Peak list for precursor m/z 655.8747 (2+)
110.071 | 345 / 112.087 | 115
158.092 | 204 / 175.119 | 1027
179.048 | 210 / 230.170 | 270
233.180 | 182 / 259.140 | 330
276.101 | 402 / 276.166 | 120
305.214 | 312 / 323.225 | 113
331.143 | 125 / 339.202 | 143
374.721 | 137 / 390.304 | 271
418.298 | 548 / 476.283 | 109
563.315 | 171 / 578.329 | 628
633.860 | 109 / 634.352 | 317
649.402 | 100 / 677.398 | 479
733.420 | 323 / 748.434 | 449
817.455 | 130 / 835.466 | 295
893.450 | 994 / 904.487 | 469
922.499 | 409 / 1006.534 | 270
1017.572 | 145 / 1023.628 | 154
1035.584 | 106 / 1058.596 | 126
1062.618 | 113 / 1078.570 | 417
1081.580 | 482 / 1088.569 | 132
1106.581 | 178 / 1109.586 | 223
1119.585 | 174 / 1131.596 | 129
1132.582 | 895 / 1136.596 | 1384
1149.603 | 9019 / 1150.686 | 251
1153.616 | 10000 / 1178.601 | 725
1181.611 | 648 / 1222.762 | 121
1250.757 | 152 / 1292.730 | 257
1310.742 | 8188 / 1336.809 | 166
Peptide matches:
1) (tmtpro)-LC(cam)VASSLTR | 0.99
Mods: a TMTpro tag on the N-terminus and carbamidomethylation on C2; Calculated monoisotopic mass: 1309.7349 Da; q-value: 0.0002; Protein: Ras-specific guanine nucleotide-releasing factor 1 (Rasgrf1, P28818); Residues: 783-791; Species: Rattus norvegicus
Peak annotations:
y1: 175.119
y2: 276.166
y4: 476.283
y5: 563.315
y6: 634.352
y7: 733.420
y8: 893.450
b1: 418.298
b2: 578.329
b3: 677.398
b4: 748.434
b5: 835.466
b6: 922.499
b7: 1035.584
y1-NH3: 158.092
y2-NH3: 259.140
b5-H2O: 817.455
b6-H2O: 904.487
b7-H2O: 1017.572
a1: 390.304
a3: 649.402
precursor: 1310.742
imm R-NH3: 112.087
cleaved tag: 305.214

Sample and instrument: In terms of species, the sample is from Rattus norvegicus. Sample details: material: hippocampus; time: aged (70 weeks old at start); tmt mix: ethanol gavage and water gavage rats; fraction: 12. The protein sample was treated with trypsin for digestion. Run on Q Exactive HF.